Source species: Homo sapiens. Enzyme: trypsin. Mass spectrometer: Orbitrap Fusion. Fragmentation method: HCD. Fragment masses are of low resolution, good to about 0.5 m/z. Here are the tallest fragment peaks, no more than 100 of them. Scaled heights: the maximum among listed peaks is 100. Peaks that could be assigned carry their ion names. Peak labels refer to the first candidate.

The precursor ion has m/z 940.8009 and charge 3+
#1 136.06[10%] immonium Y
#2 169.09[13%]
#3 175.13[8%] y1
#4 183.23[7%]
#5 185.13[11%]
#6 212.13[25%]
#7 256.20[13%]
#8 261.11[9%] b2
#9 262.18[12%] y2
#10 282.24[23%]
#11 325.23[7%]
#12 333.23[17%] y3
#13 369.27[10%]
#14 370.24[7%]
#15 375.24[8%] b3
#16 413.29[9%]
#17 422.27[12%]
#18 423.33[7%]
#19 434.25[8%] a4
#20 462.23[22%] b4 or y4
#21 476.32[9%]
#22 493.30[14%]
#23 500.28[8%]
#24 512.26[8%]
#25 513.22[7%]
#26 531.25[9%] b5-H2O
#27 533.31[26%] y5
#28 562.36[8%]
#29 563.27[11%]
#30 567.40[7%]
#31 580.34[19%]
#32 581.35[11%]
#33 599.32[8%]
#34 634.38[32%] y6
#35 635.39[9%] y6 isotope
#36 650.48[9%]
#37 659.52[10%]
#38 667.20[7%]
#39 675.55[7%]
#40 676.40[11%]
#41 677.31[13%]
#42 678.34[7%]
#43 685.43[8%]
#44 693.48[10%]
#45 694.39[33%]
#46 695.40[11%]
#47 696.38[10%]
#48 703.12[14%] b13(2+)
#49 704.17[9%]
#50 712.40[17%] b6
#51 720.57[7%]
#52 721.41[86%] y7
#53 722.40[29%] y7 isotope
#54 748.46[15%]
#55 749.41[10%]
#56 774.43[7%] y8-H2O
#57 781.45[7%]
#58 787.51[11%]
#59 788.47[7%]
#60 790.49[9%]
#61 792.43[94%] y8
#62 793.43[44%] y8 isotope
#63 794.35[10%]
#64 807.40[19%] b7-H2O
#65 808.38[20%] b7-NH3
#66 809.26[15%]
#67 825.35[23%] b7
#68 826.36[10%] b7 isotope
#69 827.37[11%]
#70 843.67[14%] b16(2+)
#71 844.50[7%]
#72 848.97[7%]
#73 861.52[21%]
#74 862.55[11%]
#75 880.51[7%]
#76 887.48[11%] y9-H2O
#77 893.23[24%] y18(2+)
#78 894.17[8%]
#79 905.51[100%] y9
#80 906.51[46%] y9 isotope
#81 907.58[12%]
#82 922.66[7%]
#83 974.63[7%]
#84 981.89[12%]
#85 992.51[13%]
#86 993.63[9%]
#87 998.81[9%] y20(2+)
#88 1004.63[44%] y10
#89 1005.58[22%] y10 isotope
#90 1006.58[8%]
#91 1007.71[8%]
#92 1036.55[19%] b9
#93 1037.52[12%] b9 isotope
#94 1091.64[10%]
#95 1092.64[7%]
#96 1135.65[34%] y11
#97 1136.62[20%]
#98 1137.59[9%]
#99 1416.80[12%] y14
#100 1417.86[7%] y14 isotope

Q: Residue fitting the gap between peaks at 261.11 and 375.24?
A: The gap is 114.13, which matches asparagine (N), residue mass 114.04.

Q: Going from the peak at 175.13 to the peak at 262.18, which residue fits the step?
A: The spacing comes out at 87.05. That corresponds to serine (S), residue mass 87.03.

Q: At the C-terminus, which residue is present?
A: Arginine [R].

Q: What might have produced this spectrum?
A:
1. MENSSYLPNPLASPALMVLASTAEASR | very strong, 99%

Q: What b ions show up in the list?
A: b2, b3, b6, b7, b9, b13 and b16.